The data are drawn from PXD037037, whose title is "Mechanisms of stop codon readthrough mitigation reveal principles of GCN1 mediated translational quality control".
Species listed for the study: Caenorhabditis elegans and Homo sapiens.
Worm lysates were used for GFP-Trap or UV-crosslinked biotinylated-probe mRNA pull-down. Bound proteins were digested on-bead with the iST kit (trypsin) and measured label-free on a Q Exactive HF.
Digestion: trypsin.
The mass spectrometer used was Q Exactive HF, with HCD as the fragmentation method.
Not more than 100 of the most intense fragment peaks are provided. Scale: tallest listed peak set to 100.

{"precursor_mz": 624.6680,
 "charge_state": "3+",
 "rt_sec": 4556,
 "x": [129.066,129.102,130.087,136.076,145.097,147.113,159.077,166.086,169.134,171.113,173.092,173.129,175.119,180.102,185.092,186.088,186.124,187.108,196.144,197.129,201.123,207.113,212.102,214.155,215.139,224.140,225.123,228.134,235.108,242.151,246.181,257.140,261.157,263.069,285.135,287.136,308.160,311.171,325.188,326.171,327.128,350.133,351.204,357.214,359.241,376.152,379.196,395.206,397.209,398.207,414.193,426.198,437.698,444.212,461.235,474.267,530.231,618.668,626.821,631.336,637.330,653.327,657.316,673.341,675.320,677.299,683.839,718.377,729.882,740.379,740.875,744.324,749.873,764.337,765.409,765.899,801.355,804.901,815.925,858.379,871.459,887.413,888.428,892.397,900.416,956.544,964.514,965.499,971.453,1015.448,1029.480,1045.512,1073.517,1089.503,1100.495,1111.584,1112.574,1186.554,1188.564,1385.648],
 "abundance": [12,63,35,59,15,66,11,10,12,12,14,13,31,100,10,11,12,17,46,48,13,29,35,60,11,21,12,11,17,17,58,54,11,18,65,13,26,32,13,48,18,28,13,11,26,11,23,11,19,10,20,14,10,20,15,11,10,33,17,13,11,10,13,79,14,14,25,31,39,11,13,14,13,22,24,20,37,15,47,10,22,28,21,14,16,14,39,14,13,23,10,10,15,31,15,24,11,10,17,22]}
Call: QLTALGSRPSGSDNLEVK - 0.90
Formula: C78H134N24O29
Calculated mass: 1870.9749 Da
Mass error: +3.9 ppm
Explained intensity: 31%
Bond coverage: 6 of 17
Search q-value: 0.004
From protein: Putative endoplasmic reticulum metallopeptidase 1-A (B0495.7, Q09216)
Residues: 84-101
Precursor neutral mass: 1870.982 Da
Peak annotations:
129.102,y1-18
130.087,y1-17
147.113,y1
214.155,a2
224.140,b2-18
225.123,b2-17
242.151,b2
246.181,y2
325.188,b3-18
326.171,b3-17
357.214,y3-18
397.209,b4-17
618.668,parent-18^3+
626.821,b13-18^2+
673.341,y13^2+
683.839,b14-18^2+
729.882,y14^2+
740.379,b15-18^2+
740.875,b15-17^2+
804.901,b16-18^2+
815.925,y16^2+
1045.512,y10